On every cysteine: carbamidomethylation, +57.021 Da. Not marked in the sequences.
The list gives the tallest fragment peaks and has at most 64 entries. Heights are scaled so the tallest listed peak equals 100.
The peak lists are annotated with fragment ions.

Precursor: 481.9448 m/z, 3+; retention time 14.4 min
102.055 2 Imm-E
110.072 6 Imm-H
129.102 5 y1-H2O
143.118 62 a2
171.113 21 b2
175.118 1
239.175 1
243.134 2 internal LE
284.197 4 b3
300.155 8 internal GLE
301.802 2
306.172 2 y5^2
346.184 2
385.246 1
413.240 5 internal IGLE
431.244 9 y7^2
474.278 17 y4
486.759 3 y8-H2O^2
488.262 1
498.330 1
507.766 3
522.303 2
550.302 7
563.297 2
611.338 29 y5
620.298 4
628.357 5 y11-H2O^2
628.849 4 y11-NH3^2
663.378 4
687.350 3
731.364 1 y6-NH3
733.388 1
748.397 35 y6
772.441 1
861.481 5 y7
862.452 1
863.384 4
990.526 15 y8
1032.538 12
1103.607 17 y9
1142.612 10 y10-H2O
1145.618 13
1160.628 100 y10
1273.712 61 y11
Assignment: GIIGLEIHHGNRK
Certainty: very strong
Matched intensity: 86%
Cleavages seen: 8 of 12
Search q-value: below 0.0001
From protein: Large ribosomal subunit protein uL6 alpha-beta domain-containing protein (SMACR_04274, A0A8S9A2S4)
Protein positions: 51-63
Residues the ladder does not order: G1-I2, G10-K13

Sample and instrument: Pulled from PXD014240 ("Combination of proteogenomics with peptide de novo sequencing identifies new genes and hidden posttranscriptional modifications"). The sample comes from Sordaria macrospora. Sample details: strain: R19027 (wild type); genotype: wild type; genome: PRJNA391581; material: mycelium; time: 7 days; medium: BMM liquid medium; method: trypsin digestion, pH 8. Digestion protease: trypsin.